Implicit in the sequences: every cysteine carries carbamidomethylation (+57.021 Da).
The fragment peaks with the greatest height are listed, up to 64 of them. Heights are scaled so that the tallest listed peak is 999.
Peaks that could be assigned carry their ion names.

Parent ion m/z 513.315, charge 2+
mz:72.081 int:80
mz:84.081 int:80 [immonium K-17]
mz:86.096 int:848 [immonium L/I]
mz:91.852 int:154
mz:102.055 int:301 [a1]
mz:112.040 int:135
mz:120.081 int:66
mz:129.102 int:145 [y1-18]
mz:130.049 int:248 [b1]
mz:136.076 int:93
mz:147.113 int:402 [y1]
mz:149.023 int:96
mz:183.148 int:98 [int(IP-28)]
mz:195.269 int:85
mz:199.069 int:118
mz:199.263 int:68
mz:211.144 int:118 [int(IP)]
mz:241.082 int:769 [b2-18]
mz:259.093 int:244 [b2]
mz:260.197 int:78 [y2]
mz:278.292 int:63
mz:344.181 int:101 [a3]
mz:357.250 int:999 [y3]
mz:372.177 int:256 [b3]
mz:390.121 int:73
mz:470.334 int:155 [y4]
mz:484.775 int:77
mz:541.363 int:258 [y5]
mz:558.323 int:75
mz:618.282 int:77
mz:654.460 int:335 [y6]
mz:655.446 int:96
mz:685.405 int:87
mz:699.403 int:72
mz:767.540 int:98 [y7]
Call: [Acetyl]-SELLAIPLK
Posterior probability: 0.99
Calculated mass: 1024.6168 Da
Bonds covered: 8 of 8
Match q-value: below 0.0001
From protein: pH-response regulator protein palA/RIM20 (RIM20, Q12033)
Species: Saccharomyces cerevisiae
Precursor neutral mass: 1024.615 Da
Order not shown by the fragments: none

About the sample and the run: The sample material stems from Saccharomyces cerevisiae. The sample: strain: S288c (ATCC 204508); material: tryptic digest of whole cells with spiked-in protein digests; spike-in mixture: sample 1. The enzyme used for digestion was trypsin. Fragment spectra were generated by HCD and measured on Q Exactive.